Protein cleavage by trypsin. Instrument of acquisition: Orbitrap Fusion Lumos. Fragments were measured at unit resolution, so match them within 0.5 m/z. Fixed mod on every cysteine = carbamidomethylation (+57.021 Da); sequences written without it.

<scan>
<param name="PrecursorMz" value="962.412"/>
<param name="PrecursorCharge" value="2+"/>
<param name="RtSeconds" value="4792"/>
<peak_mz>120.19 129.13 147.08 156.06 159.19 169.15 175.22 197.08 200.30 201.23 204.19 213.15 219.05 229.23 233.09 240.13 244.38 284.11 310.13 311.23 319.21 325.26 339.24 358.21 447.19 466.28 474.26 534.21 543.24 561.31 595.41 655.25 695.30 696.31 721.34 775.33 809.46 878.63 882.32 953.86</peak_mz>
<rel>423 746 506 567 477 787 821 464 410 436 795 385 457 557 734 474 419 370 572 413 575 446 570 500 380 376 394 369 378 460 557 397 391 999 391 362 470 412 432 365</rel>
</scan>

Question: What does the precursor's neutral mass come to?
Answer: 1922.809 Da; that is (m/z − 1.00728) times 2.

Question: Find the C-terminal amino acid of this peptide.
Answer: K, lysine.

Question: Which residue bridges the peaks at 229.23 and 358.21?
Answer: The step is 128.98; glutamate (E) has residue mass 129.04 and matches it.

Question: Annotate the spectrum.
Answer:
y1	147.08
y2	204.19
y3	319.21
y4	466.28
y5	595.41
y6	696.31
y7	809.46
b2	229.23
b3	358.21
y1-18	129.13
a2	201.23
Imm-F	120.19
Imm-W	159.19

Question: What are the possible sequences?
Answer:
#1 IDEWM(ox)M(ox)NYLTEFDGK (very strong)

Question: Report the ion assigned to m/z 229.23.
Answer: m/z 229.23 is identified as b2, representing the first 2 residues (ID), charge 1+.